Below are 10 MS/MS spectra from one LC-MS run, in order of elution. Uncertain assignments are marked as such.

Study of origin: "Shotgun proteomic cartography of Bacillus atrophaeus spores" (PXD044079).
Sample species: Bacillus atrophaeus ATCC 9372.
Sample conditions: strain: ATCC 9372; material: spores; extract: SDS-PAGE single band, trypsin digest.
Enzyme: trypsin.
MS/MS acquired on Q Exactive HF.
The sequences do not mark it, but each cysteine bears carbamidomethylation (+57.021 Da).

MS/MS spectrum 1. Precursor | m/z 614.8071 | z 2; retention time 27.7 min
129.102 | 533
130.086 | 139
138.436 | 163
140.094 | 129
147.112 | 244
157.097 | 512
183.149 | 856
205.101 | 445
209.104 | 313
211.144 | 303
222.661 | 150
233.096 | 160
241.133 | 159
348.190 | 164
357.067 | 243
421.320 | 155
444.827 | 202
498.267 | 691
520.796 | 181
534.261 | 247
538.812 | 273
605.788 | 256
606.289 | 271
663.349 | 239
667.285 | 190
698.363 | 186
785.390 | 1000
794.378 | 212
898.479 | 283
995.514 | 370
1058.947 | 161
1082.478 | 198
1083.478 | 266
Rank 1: TMPISGGHVGGSK with an M+1 precursor
Chance of being right: 0.85
Peak identities:
- 147.112: y1
- 348.190: y4
- 698.363: y8
- 785.390: y9
- 898.479: y10
- 995.514: y11
- 498.267: y11^2+
- 233.096: b2
- 129.102: y1-H2O
- 130.086: y1-NH3
- 205.101: a2
- 605.788: precursor-NH3^2+
- 606.289: precursor-NH3^2+ iso1

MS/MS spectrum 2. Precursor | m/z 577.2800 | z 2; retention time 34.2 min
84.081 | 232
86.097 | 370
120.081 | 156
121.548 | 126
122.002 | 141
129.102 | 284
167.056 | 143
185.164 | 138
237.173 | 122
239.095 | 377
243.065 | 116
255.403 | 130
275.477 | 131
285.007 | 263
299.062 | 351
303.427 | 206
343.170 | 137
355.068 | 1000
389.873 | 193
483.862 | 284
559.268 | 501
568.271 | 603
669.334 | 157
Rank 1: unidentified

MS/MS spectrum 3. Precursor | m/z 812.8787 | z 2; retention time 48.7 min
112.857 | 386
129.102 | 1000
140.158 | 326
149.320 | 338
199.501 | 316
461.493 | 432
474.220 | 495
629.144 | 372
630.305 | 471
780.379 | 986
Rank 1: KMLNYAFDNFSM[Oxidation]K
Chance of being right: 0.35
Close rivals: KM[Oxidation]LNYAFDNFSMK - 0.25
Peak identities, taking the likeliest candidate:
- 129.102: y1-H2O

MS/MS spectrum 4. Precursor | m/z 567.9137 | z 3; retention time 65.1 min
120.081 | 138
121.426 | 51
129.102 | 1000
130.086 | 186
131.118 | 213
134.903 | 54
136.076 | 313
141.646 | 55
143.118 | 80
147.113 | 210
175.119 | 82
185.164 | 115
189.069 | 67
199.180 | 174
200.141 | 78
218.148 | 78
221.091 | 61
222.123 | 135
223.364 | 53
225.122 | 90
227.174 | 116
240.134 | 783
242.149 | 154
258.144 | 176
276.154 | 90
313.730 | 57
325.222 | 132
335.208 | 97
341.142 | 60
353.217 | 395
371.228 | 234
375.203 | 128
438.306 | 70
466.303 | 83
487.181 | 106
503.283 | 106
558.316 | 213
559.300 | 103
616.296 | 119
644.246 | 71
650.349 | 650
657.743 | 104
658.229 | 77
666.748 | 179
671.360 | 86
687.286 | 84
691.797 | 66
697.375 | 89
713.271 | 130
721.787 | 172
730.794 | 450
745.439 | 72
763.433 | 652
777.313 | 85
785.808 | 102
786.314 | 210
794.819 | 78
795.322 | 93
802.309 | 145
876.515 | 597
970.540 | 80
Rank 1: no reliable match

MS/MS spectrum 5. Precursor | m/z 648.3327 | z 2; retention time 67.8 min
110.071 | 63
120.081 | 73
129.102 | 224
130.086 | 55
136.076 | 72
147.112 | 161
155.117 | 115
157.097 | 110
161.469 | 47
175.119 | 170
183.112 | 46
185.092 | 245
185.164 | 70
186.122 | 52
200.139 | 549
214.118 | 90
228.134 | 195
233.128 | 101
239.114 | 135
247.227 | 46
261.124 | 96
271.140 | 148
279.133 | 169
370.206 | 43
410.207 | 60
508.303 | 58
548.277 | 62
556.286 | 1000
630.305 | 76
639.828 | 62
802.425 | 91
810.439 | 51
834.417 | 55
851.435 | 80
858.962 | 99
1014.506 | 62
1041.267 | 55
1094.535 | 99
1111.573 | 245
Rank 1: not identified

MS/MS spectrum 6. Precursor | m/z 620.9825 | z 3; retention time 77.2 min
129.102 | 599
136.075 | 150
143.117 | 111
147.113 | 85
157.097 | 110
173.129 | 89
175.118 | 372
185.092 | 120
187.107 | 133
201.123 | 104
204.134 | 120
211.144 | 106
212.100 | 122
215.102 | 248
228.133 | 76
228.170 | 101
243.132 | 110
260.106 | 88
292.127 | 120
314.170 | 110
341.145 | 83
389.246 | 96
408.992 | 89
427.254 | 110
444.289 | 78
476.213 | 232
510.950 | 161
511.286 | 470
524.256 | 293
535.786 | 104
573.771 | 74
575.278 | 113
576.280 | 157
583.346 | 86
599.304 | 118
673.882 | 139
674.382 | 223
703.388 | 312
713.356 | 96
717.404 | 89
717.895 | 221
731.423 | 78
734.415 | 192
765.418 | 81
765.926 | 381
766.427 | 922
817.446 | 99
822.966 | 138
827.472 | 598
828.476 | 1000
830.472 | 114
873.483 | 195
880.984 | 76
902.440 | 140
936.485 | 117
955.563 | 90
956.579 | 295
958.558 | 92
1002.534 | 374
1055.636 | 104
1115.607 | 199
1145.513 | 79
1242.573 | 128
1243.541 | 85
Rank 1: unknown

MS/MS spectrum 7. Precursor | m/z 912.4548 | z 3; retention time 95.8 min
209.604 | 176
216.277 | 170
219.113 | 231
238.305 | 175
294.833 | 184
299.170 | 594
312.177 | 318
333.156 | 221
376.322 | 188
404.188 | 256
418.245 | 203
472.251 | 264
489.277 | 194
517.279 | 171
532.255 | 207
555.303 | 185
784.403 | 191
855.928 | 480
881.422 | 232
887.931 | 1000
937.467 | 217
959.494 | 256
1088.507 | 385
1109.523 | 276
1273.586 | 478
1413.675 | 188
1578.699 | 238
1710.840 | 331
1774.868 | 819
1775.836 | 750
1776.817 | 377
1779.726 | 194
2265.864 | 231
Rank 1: none found

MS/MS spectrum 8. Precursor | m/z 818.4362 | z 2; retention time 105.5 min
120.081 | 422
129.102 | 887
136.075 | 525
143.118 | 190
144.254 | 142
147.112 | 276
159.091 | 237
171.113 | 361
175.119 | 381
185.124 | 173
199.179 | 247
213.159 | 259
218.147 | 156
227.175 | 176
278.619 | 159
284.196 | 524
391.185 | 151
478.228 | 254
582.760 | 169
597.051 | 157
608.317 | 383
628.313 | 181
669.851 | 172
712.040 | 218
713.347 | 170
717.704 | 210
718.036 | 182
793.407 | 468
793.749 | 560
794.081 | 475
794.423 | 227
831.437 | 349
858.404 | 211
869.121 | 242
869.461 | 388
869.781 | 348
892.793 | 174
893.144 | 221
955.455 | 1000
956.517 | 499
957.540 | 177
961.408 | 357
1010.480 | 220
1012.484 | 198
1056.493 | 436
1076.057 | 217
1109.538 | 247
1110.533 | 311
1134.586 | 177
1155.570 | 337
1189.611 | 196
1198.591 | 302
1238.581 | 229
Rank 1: unidentified

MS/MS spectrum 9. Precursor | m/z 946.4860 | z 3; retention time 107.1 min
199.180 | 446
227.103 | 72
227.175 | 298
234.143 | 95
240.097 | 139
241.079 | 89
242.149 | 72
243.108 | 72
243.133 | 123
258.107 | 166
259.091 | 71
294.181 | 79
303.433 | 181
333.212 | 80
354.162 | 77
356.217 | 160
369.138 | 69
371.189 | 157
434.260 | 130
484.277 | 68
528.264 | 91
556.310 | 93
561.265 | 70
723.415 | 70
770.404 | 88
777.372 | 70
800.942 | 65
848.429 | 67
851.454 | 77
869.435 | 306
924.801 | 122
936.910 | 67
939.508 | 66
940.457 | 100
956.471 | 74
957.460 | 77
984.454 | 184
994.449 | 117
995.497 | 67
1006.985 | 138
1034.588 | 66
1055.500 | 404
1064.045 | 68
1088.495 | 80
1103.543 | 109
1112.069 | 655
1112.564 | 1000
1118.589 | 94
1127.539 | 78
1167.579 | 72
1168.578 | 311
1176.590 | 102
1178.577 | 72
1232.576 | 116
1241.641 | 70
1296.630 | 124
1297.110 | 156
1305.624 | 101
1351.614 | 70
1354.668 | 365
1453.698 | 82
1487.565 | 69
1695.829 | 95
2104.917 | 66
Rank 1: none found
Part of the spectrum fits: LLEQEPITTDGGKVWIADSSNFTVSK, charge 3, m/z 945.82; its peaks: b2 227.175, y2 234.143, y3 333.212, b3 356.217, y4 434.260, b4 484.277, y8 869.435, y10 1055.500, y11 1168.578, y12 1354.668

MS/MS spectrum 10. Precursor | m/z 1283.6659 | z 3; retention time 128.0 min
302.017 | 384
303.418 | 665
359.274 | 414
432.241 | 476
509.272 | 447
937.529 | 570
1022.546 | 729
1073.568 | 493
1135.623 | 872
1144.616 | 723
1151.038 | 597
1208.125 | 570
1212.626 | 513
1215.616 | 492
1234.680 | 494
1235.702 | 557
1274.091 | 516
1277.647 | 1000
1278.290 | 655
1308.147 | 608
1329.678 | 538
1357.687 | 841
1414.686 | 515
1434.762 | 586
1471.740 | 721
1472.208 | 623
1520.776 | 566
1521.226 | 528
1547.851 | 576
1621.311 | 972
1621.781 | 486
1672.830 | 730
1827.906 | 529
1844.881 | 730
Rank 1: unidentified